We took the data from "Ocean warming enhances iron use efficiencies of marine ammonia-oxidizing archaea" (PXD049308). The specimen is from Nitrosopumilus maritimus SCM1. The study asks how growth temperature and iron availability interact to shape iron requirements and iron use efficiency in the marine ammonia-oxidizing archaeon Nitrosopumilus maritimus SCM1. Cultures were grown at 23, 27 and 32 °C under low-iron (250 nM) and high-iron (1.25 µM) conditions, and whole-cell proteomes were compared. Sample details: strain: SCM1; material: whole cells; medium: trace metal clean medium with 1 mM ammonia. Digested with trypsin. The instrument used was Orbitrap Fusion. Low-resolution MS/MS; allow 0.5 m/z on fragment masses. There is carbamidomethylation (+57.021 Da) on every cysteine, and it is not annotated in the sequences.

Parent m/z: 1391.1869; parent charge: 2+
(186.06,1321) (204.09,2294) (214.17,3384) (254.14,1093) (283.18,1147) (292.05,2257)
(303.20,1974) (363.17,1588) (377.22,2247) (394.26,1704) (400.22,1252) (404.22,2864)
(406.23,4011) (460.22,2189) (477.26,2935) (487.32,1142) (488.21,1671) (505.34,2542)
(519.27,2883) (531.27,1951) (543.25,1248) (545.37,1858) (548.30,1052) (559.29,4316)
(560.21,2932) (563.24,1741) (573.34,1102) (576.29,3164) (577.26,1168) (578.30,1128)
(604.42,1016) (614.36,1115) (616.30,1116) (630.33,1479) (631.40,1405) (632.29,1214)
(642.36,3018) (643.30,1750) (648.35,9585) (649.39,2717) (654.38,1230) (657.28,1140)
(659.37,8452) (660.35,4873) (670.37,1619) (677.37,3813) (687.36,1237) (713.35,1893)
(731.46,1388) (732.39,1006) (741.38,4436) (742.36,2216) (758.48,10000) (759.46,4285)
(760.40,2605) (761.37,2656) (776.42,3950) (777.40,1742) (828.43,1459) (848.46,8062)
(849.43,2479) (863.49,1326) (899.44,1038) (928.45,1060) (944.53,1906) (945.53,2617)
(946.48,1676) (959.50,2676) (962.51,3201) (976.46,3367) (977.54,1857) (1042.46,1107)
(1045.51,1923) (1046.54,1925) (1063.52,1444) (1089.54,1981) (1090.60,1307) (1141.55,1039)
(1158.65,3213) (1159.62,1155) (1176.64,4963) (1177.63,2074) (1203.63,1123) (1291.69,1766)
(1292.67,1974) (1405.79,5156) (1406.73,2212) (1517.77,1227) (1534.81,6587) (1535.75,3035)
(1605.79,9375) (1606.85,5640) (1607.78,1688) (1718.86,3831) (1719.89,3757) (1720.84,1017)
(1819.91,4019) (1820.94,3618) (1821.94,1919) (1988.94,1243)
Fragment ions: {"204.09": "y2 +GK", "303.20": "y3 +V", "404.22": "y4 +T", "519.27": "y5 +D", "648.35": "y6 +E", "761.37": "y7 +I", "848.46": "y8 +S", "976.46": "y9 +Q", "1089.54": "y10 +L", "1291.69": "y12 +DS", "1405.79": "y13 +N", "1534.81": "y14 +E", "1605.79": "y15 +A", "1718.86": "y16 +L", "1819.91": "y17 +T", "214.17": "b2 +VN", "377.22": "b3 +Y", "505.34": "b4 +Q", "576.29": "b5 +A", "677.37": "b6 +T", "776.42": "b7 +V", "962.51": "b8 +W", "1063.52": "b9 +T", "630.33": "y6-H2O", "959.50": "y9-NH3", "1517.77": "y14-NH3", "1988.94": "y18-NH3", "487.32": "b4-H2O", "488.21": "b4-NH3", "559.29": "b5-NH3", "659.37": "b6-H2O", "758.48": "b7-H2O", "944.53": "b8-H2O", "945.53": "b8-NH3", "1045.51": "b9-H2O", "1046.54": "b9-NH3", "1158.65": "b10-H2O", "477.26": "a4", "548.30": "a5", "186.06": "a2 or y2-H2O", "1176.64": "y11 or b10", "577.26": "b5 isotope", "759.46": "b7-H2O isotope", "777.40": "b7 isotope", "849.43": "y8 isotope", "946.48": "b8-NH3 isotope", "977.54": "y9 isotope", "1090.60": "y10 isotope", "1406.73": "y13 isotope", "1535.75": "y14 isotope", "1606.85": "y15 isotope", "1719.89": "y16 isotope", "1820.94": "y17 isotope"}
Plausible peptides:
- VNYQATVWTLAENDSLQSIEDTVGK | 0.99
Mods: none
Chemical formula: C121H189N31O44
Organism: Nitrosopumilus maritimus
Precursor neutral mass: 2780.359 Da
Residues whose order the peaks leave open: V1-N2, D14-S15, G24-K25